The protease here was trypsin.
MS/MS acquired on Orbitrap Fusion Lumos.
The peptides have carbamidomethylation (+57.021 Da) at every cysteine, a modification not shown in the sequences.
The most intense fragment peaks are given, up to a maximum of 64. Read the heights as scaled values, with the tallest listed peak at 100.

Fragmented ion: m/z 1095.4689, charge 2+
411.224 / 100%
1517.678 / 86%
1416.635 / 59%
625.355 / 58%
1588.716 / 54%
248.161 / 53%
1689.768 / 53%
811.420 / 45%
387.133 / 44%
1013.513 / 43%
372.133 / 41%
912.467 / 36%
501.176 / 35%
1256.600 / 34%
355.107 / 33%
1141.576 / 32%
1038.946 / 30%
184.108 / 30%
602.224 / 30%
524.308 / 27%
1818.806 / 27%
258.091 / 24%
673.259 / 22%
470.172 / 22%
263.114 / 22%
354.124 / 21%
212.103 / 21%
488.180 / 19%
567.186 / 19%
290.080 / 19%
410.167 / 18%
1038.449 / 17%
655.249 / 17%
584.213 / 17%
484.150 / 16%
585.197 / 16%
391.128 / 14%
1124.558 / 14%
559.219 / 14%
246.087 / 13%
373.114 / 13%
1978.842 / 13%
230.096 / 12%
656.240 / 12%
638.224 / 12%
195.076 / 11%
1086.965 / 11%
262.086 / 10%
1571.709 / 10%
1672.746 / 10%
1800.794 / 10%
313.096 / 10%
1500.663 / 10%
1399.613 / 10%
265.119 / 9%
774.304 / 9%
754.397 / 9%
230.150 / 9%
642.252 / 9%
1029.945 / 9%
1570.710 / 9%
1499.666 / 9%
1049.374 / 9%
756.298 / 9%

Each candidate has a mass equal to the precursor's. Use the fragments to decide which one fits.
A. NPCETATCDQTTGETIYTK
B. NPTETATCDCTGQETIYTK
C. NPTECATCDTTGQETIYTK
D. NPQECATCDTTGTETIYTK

Answer: A
A count of matched b and y ions gives 24 for A, 8 for B, 17 for C and 10 for D.

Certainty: almost certain
Assignments: 184.11: a2, 195.08: b2-17, 212.10: b2, 230.10: internal PC-28, 230.15: y2-18, 248.16: y2, 258.09: internal PC, 262.09: internal TC, 265.12: internal YT, 290.08: internal CE, 354.12: b3-18, 355.11: b3-17, 372.13: b3, 387.13: internal PCE, 391.13: internal CET, 411.22: y3, 484.15: b4-17, 488.18: internal PCET, 501.18: b4, 524.31: y4, 559.22: internal PCETA, 584.21: b5-18, 585.20: b5-17, 602.22: b5, 625.36: y5, 655.25: b6-18, 656.24: b6-17, 673.26: b6, 754.40: y6, 756.30: b7-18, 774.30: b7, 811.42: y7, 912.47: y8, 1013.51: y9, 1038.45: y18^2, 1038.95: y18^2 M+1, 1049.37: b9, 1086.97: prec-17^2, 1141.58: y10, 1256.60: y11, 1399.61: y12-17, 1416.64: y12, 1499.67: y13-18, 1500.66: y13-17, 1517.68: y13, 1570.71: y14-18, 1571.71: y14-18 M+1, 1588.72: y14, 1672.75: y15-17, 1689.77: y15, 1800.79: y16-18, 1818.81: y16, 1978.84: y17